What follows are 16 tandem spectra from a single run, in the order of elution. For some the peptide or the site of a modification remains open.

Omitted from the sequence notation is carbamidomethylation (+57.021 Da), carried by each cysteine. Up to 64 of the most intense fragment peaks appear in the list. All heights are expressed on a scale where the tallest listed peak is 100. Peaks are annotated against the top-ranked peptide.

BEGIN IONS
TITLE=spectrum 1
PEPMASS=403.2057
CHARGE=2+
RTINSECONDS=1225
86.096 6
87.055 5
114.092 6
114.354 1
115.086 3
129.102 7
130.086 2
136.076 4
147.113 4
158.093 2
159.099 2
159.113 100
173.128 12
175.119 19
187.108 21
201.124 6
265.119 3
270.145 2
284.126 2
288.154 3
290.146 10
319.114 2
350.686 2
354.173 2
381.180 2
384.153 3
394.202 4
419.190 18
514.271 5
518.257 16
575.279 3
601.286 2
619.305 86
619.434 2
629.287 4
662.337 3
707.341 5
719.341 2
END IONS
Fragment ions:
y1 +R 175.119
y2 +D 290.146
y3 +E 419.190
y4 +V 518.257
y5 +T 619.305
b2 +SV 187.108
b3 +T 288.154
y1-NH3 158.093
y6-H2O 2+ 350.686
b3-H2O 270.145
a2 159.113
p-H2O 2+ 394.202
VT-CO internal 173.128
VT internal 201.124
Best hit: SVTVEDR - strong, 85% or none of these - very weak, 15%
Modifications: none
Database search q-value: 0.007
Precursor neutral mass: 804.397 Da
Residues the ladder does not order: S1-V2

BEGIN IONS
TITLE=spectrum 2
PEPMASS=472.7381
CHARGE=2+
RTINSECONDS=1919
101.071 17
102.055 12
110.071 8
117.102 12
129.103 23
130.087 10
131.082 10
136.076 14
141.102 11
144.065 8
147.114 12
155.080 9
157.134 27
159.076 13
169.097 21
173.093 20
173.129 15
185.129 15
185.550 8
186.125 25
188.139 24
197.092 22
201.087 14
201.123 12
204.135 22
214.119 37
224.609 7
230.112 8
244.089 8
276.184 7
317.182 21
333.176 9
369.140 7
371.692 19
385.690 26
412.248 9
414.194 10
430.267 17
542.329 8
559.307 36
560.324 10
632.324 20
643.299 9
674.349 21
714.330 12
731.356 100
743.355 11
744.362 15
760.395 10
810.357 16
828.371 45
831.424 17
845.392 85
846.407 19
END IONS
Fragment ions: -
Best hit: not identified
Precursor neutral mass: 943.462 Da

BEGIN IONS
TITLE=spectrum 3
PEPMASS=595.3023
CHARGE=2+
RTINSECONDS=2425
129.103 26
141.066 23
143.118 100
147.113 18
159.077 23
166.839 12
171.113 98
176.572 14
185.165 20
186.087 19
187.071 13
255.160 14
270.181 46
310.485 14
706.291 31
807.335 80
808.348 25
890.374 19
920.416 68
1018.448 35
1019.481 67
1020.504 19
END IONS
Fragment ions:
y1 +K 147.113
y6 706.291
y7 +T 807.335
y8 +L 920.416
y9 +V 1019.481
b2 +AV 171.113
b3 +V 270.181
y1-H2O 129.103
a2 143.118
TG-H2O internal 141.066
TG internal 159.077
GE internal 187.071
Best hit: AVVLTGEDEEK - strong, 95%
Modifications: none
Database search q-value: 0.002
Precursor neutral mass: 1188.590 Da
Residues the ladder does not order: A1-V2, G6-E10

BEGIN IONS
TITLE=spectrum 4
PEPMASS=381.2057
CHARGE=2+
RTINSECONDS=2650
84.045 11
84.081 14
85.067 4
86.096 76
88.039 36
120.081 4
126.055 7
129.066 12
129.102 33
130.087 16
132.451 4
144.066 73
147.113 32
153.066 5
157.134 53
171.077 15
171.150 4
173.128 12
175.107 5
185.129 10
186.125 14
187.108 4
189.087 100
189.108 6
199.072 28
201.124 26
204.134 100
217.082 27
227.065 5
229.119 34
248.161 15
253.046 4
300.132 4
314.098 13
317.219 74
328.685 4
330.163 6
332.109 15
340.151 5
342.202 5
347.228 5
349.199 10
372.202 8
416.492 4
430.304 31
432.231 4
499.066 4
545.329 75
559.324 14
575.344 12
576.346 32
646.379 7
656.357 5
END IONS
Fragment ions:
y1 +K 147.113
y2 +G 204.134
y3 +L 317.219
y4 +I 430.304
y5 +D 545.329
y6 +T 646.379
b2 +DT 217.082
b3 +D 332.109
y1-H2O 129.102
y1-NH3 130.087
y2-H2O 186.125
y2-NH3 187.108
b2-H2O 199.072
b3-H2O 314.098
a1 88.039
a2 189.087
p-H2O 2+ 372.202
DI-CO internal 201.124
DI internal 229.119
TDI internal 330.163
DIL internal 342.202
immonium K-NH3 84.081
immonium L/I 86.096
Best hit: DTDILGK - strong, 95%
Modifications: none
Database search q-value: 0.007
Precursor neutral mass: 760.397 Da
Residues the ladder does not order: none

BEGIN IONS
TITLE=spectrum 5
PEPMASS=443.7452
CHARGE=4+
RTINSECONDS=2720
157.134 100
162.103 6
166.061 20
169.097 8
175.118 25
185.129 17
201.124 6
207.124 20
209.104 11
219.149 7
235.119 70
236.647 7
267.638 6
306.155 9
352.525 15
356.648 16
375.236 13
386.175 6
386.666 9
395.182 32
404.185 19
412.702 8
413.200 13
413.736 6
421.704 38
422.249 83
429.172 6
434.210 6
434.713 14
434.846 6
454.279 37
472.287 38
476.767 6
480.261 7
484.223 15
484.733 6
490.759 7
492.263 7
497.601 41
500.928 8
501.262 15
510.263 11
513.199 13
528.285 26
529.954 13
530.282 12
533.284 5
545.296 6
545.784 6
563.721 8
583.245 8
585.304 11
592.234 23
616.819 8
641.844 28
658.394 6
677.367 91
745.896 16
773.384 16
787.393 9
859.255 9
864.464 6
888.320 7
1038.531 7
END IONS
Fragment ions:
y1 +R 175.118
y7 2+ 422.249
y9 2+ +PD 528.285
y9 3+ 352.525
y10 2+ +N 585.304
y11 2+ +L 641.844
y12 2+ +A 677.367
y13 2+ +H 745.896
y13 3+ 497.601
y14 3+ +P 529.954
b2 +AI 185.129
b15 3+ 533.284
y7-NH3 2+ 413.736
y9-NH3 1038.531
a2 157.134
PH-CO internal 207.124
HA internal 209.104
PH internal 235.119
PHA internal 306.155
Best hit: AIPHALNPDQRDVVAR - strong, 95%
Modifications: none
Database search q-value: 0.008
Precursor neutral mass: 1770.952 Da
Residues the ladder does not order: A1-I2, P8-D9, Q10-A15

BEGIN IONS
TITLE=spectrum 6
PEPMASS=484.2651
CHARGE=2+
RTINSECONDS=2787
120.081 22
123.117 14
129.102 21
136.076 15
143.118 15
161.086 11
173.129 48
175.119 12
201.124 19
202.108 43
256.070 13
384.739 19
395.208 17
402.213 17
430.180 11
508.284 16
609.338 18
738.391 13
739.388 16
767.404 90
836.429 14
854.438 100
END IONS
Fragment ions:
y1 +R 175.119
y3 +GY 395.208
y4 +L 508.284
y5 +T 609.338
y7 +GT 767.404
y8 +S 854.438
b2 +LS 201.124
y8-H2O 836.429
a2 173.129
immonium Y 136.076
Best hit: LSGTTLGYR - very strong, 98%
Modifications: none
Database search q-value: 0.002
Precursor neutral mass: 966.516 Da
Residues the ladder does not order: G3-T4, G7-Y8

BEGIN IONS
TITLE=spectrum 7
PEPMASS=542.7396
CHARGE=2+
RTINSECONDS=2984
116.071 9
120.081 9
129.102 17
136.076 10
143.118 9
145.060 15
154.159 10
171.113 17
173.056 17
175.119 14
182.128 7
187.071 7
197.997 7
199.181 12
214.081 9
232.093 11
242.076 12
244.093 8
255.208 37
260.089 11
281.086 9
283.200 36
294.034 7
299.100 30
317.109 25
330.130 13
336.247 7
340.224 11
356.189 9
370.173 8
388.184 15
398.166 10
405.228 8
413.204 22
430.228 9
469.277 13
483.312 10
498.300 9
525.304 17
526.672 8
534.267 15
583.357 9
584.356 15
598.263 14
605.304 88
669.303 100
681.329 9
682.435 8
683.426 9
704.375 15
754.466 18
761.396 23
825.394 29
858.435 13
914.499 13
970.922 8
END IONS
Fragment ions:
y1 +R 175.119
y4 +EFM(ox) 598.263
y5 +A 669.303
y7 +GV 825.394
y7 2+ 413.204
b2 +DG 173.056
b3 +S 260.089
b4 +G 317.109
y4-CH4SO 534.267
y5-CH4SO 605.304
y6-CH4SO 704.375
y7-CH4SO 761.396
b3-H2O 242.076
b4-H2O 299.100
b5-H2O 398.166
a2 145.060
a3 232.093
immonium F 120.081
Best hit: DGSGVAEFM(ox)R - strong, 85% or none of these - very weak, 15%
Modifications: oxidation on M9
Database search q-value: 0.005
Precursor neutral mass: 1083.465 Da
Residues the ladder does not order: D1-G2, E7-M9

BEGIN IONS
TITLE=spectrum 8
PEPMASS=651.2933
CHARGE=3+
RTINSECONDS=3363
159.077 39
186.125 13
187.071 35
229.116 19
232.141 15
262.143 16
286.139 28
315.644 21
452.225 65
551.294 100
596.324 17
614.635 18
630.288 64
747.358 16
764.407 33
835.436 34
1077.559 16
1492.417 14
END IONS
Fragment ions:
y3 +YNR 452.225
y4 +V 551.294
y6 +NV 764.407
y7 +A 835.436
y10 +GGQ 1077.559
b2 +DA 187.071
b3 +V 286.139
a2 159.077
VE internal 229.116
Best hit: DAVEEDESGGQANVVYNR - strong, 90%
Modifications: none
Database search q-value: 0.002
Precursor neutral mass: 1950.858 Da
Residues the ladder does not order: D1-A2, E4-S8, G9-Q11, N13-V14, Y16-R18

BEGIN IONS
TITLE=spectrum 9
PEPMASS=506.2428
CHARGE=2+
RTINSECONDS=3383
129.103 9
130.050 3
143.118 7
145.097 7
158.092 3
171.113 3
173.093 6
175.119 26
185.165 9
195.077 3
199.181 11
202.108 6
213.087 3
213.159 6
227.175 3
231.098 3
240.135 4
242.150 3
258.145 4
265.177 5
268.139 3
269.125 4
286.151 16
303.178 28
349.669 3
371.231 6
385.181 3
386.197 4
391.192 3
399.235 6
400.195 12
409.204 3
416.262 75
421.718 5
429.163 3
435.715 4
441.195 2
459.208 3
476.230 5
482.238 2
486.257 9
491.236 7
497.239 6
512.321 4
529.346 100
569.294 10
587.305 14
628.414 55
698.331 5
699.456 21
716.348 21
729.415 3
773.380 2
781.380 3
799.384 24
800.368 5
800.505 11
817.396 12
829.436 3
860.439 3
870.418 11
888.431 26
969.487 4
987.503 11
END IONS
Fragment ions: -
Best hit: unidentified
Precursor neutral mass: 1010.471 Da
A peptide near this m/z would explain some peaks: KEIDTETAVLIQR [z=3] - y1 175.119, b2 258.145, y2 303.178, b3 371.231, y3 416.262, b4 486.257, y4 529.346, b5 587.305, y5 628.414, y6 699.456, b6 716.348, b7 817.396, b8 888.431, b9 987.503

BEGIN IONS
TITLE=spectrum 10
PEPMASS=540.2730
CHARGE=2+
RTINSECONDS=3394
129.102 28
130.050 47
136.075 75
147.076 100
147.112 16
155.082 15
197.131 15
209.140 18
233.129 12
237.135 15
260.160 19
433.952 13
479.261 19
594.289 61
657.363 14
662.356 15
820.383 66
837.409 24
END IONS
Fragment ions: -
Best hit: unidentified
Precursor neutral mass: 1078.531 Da

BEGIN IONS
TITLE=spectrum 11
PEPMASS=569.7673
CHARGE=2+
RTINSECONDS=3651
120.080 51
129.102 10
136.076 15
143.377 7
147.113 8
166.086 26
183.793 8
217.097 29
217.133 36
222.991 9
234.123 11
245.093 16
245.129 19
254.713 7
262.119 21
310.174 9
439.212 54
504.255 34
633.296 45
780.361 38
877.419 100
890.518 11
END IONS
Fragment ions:
y5 504.255
y6 +E 633.296
y7 +F 780.361
y8 +P 877.419
y8 2+ 439.212
b2 +FN 262.119
b2-NH3 245.093
a2 234.123
PF-CO internal 217.133
PF internal 245.129
immonium F 120.080
Best hit: FNPFEGSGQR - strong, 90%
Modifications: none
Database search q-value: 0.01
Precursor neutral mass: 1137.520 Da
Residues the ladder does not order: F1-N2, G6-R10

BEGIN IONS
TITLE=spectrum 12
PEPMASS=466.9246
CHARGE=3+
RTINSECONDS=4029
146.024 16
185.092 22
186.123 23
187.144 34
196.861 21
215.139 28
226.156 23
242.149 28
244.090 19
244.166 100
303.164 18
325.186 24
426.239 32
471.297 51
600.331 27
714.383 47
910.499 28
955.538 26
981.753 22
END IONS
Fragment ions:
y2 +PK 244.166
y4 +VQ 471.297
y5 +E 600.331
y6 +N 714.383
y8 +LQ 955.538
b3 +GAL 242.149
y2-H2O 226.156
b4-H2O 325.186
b5-H2O 426.239
LT-CO internal 187.144
LT internal 215.139
Best hit: GALTTLQNEVQPK - very strong, 99%
Modifications: none
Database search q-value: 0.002
Precursor neutral mass: 1397.752 Da
Residues the ladder does not order: G1-L3, L6-Q7, V10-Q11, P12-K13

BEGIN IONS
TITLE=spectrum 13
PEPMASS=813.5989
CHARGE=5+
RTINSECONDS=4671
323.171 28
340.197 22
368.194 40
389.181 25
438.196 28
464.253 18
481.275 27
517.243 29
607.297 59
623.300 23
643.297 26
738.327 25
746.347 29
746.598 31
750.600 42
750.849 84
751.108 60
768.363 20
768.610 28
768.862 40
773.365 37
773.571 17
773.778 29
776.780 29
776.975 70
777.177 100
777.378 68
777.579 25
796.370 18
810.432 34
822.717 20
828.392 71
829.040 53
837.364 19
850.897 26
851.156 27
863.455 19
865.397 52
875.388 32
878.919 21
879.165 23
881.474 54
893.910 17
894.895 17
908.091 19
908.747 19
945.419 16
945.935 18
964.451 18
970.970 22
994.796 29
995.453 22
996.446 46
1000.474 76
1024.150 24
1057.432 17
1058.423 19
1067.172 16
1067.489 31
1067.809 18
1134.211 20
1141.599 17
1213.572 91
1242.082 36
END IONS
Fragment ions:
y6 623.300
y7 +D 738.327
y8 +H 875.388
y8 2+ 438.196
y11 +PIQ 1213.572
y11 2+ 607.297
y17 2+ 964.451
y17 3+ 643.297
y22 2+ 1242.082
y22 3+ 828.392
y26 3+ 1000.474
y27 3+ +A 1024.150
y28 3+ +E 1067.172
y35 5+ 776.780
PNGV internal 368.194
PYQ internal 389.181
PYQQ internal 517.243
y35 5+ iso1 776.975
y35 5+ iso2 777.177
y35 5+ iso3 777.378
Best hit: LAPNGVLSLEAPYQQPTNKDGDHYEIPIQHDTSSSNK - strong, 90%
Modifications: none
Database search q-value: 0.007
Precursor neutral mass: 4062.958 Da
Residues the ladder does not order: L1-A2, P3-L9, P12-Q15, P16-D20, G21-I26, P27-Q29, T32-K37

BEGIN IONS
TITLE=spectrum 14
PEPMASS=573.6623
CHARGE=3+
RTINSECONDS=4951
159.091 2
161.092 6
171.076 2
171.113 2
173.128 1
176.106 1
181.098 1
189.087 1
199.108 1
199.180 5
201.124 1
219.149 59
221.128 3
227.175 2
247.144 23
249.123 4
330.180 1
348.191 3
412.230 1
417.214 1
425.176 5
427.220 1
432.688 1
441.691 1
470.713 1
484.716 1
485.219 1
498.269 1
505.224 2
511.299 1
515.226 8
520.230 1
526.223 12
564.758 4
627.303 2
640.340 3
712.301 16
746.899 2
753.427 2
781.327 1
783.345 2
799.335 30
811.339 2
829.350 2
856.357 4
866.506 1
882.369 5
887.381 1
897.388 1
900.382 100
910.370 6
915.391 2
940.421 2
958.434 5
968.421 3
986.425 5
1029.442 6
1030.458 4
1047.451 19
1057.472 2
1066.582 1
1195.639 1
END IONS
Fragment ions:
y3 +HQK 412.230
y4 +V 511.299
y5 +E 640.340
y6 +I 753.427
y7 +L 866.506
y9 +AE 1066.582
y10 +E 1195.639
y13 2+ +PTV 746.899
y13 3+ 498.269
b2 +LL 227.175
a2 199.180
Best hit: LLPTVEAELIEVHQK - strong, 90%
Modifications: none
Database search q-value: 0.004
Precursor neutral mass: 1717.965 Da
Residues the ladder does not order: P3-V5, A7-E8, H13-K15

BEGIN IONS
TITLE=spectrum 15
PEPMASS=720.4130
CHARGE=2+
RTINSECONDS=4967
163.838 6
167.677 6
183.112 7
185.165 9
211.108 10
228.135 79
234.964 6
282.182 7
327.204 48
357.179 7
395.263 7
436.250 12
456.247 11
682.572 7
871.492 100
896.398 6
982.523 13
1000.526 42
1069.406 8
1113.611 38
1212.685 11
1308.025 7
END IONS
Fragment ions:
y9 871.492
y9 2+ 436.250
y10 +E 1000.526
y11 +I 1113.611
y12 +V 1212.685
b2 +LN 228.135
b3 +V 327.204
y10-H2O 982.523
b2-NH3 211.108
NVIE internal 456.247
Best hit: LNVIEPGIEIAGSK - strong, 90%
Modifications: none
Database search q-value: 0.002
Precursor neutral mass: 1438.811 Da
Residues the ladder does not order: L1-N2, P6-K14

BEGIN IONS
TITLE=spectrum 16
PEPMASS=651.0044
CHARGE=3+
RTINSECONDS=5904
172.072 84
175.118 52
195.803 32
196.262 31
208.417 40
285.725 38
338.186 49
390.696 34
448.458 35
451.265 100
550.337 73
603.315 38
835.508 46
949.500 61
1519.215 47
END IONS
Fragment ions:
y1 +R 175.118
y2 +Y 338.186
y3 +L 451.265
y4 +V 550.337
y8 949.500
b2 +GN 172.072
Best hit: GNIDLIM(ox)QTDGNLVLYR - strong, 90%
Modifications: oxidation on M7
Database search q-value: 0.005
Precursor neutral mass: 1949.991 Da
Residues the ladder does not order: G1-N2, I3-T9, D10-L13

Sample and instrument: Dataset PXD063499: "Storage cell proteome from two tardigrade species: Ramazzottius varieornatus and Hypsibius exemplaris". Species in the dataset: Ramazzottius varieornatus and Hypsibius exemplaris. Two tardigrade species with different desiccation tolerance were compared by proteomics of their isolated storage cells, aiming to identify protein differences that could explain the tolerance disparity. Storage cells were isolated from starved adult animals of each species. The sample: material: storage cells; treatment: starved 48 h. Proteins were proteolysed with trypsin. MS2 spectra: HCD, acquired on Orbitrap Exploris 480.